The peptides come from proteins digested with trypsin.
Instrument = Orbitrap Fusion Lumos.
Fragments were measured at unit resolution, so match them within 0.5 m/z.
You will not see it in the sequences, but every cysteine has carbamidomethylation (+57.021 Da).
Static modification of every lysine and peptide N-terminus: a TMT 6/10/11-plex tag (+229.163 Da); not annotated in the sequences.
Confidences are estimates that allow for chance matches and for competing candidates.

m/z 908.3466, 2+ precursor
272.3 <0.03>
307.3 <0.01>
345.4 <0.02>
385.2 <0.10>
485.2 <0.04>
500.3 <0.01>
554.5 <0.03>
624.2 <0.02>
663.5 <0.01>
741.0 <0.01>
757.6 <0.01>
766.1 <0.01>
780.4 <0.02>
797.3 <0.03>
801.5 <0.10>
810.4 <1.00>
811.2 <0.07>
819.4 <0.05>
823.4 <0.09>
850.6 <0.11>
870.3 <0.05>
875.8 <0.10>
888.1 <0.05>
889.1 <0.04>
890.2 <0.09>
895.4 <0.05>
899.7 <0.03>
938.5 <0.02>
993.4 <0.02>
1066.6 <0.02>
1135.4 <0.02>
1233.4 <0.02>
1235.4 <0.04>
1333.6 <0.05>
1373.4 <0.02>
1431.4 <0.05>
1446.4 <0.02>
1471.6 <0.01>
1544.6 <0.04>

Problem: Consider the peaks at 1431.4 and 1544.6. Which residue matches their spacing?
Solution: The match is leucine or isoleucine (L/I): gap 113.2, residue mass 113.1.

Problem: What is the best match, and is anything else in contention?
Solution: DAS(+79.97)S(+79.97)QDCYDIPR 99%

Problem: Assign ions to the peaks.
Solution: y2 (272.3) | b1 (345.4) | y3 (385.2) | b3-H3PO4 (485.2) | y4 (500.3) | y5 (663.5) | b5-H3PO4 (780.4) | y6 (823.4) | a5 (850.6) | b6-H3PO4 (895.4) | precursor-H2O++ (899.7) | y7 (938.5) | b6 (993.4) | b9-H3PO4 (1333.6) | b9 (1431.4) | b10-H3PO4 (1446.4) | b10 (1544.6)

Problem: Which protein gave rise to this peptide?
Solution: GRB2-associated-binding protein 1 (GAB1, Q13480), residues 399 to 410.